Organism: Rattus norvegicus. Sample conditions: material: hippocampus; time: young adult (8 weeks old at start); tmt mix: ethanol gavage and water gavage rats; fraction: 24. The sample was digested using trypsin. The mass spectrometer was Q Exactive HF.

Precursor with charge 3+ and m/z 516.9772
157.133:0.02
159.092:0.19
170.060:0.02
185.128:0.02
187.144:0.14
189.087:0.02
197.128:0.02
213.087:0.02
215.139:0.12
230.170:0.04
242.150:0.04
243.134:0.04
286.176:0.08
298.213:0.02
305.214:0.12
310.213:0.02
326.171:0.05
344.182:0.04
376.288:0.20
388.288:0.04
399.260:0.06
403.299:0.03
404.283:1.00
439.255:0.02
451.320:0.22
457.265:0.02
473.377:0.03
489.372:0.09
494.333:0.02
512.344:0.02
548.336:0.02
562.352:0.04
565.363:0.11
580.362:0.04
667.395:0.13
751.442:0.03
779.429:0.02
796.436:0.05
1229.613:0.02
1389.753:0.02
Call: TLAILQIESEK(+304.21) - secure
Modified residues: a TMTpro tag on K11
Formula: C63[13C]7H122N14[15N]2O22
Theoretical neutral mass: 1547.9095 Da
Precursor error: +0.2 ppm
Bonds covered: 8 of 10
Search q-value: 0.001
Protein's organism: Rattus norvegicus
Measured neutral mass: 1547.910 Da
Peaks accounted for: y1 = 451.32, a2 = 187.14, y3 = 667.40, b2 = 215.14, whole tag = 305.21, b3 = 286.18, b4 = 399.26, y4 = 796.44, y2 = 580.36, y2-18 = 562.35, b2-18 = 197.13, b5 = 512.34, int(LAI) = 298.21, b5-18 = 494.33